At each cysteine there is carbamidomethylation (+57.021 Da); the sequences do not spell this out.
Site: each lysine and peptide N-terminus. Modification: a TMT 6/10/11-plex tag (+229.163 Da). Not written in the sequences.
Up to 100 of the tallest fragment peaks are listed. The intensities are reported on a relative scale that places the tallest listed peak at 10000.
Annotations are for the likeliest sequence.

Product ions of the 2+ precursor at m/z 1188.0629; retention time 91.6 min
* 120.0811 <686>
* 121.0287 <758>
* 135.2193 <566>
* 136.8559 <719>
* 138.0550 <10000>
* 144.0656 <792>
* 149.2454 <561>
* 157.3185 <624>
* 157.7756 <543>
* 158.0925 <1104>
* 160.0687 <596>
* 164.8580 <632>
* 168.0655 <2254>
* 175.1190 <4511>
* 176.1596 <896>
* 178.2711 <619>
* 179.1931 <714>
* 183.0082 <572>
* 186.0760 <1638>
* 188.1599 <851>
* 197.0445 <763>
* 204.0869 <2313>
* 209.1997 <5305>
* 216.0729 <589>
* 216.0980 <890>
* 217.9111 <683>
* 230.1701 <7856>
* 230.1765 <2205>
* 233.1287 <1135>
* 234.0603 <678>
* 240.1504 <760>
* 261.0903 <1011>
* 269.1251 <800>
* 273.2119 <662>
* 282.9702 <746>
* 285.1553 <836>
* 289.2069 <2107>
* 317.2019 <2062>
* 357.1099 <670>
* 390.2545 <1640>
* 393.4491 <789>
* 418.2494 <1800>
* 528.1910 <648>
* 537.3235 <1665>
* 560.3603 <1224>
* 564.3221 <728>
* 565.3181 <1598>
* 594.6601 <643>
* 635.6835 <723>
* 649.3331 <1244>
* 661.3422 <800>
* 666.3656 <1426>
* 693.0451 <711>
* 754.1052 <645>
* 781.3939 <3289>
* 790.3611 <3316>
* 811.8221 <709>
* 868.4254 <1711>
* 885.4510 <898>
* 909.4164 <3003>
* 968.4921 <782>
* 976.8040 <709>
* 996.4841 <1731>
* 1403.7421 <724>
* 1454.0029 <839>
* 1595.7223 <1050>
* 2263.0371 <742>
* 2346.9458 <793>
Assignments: y1 +R 175.1190, y5 649.3331, y7 +ME 909.4164, b1 +S 317.2019, b2 +T 418.2494, b3 +F 565.3181, b4 +T 666.3656, b5 +D 781.3939, b6 +S 868.4254, b7 +Q 996.4841, y1-NH3 158.0925, a1 289.2069, a2 390.2545, a3 537.3235, a7 968.4921, int LGN 285.1553, immonium F 120.0811, intact tag 230.1701
Best candidate: STFTDSQLGNADMEMTLER - 0.99
PTMs: only the fixed ones
Precursor error: +5.4 ppm
Bond coverage: 10 of 18
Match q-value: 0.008
Protein: Plakophilin-2 (PKP2, Q99959)
Organism: Homo sapiens
Order not fixed by the main ion series: L8-D12, M13-E14, M15-E18

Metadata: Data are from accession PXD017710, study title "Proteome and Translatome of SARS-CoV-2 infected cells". Biological source: Homo sapiens. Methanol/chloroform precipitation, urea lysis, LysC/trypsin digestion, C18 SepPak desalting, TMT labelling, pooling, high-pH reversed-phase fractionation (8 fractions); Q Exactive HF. Experimental condition: run type: fraction series; material: cells; fraction: 3. Digested with trypsin. Note that the data were acquired on Q Exactive HF with HCD fragmentation.